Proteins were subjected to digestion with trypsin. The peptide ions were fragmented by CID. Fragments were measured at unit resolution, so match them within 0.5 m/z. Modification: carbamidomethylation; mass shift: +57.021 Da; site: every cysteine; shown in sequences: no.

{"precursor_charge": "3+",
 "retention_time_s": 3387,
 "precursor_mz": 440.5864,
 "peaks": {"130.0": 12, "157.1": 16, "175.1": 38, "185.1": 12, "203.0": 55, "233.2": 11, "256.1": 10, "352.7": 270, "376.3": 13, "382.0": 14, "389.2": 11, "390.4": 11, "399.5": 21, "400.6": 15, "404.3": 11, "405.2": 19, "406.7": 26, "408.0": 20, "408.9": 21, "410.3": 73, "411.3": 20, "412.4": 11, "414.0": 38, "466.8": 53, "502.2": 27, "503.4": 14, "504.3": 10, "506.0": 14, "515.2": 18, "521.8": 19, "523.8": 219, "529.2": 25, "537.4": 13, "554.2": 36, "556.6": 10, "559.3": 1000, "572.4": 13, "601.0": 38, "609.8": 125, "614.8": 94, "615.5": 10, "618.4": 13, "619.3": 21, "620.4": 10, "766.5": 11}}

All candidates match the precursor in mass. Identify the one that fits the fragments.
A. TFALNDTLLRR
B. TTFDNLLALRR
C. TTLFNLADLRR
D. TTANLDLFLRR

Choice D (TTANLDLFLRR).

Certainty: confident, 99%
What each peak is: 352.7 [y5^2+], 410.3 [y6^2+], 466.8 [y7^2+], 523.8 [y8^2+], 559.3 [y9^2+], 609.8 [y10^2+], 203.0 [b2], 601.0 [y10-18^2+]